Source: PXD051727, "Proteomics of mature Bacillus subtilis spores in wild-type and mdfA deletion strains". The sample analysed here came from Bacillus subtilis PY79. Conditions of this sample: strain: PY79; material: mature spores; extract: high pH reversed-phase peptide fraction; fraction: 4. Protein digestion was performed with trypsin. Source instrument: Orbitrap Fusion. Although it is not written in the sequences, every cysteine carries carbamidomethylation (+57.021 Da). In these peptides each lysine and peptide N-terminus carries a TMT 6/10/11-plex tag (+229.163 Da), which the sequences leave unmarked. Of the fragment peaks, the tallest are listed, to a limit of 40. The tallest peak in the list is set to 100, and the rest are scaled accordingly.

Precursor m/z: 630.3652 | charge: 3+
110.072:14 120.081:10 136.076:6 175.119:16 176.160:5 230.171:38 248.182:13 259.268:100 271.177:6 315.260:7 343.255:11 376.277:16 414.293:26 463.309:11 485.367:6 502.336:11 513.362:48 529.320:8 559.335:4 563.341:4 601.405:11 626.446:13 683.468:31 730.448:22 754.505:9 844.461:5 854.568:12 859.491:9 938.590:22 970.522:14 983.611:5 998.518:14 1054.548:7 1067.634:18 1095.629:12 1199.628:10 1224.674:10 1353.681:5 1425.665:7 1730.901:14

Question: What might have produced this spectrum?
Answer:
* LAVIGAM[+15.9949]EEEVTILR 90%

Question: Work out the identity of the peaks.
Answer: 175.119: y1; 230.171: tag ion; 271.177: y2-NH3; 315.260: a1; 343.255: b1; 414.293: b2; 485.367: a3; 502.336: y4; 513.362: b3; 601.405: y5; 626.446: b4; 683.468: b5; 730.448: y6; 754.505: b6; 859.491: y7; 970.522: y8-H2O; 1095.629: b9-CH4SO; 1199.628: y11-CH4SO; 1224.674: b10-CH4SO

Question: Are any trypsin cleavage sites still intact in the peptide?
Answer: No site was missed.

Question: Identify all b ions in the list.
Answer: b1, b2, b3, b4, b5 and b6.

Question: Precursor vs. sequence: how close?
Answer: Theory gives m/z 630.3587; the error is then +10.3 ppm.

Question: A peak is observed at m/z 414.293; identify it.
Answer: m/z 414.293 is b2: the first 2 residues (LA), charge 1+.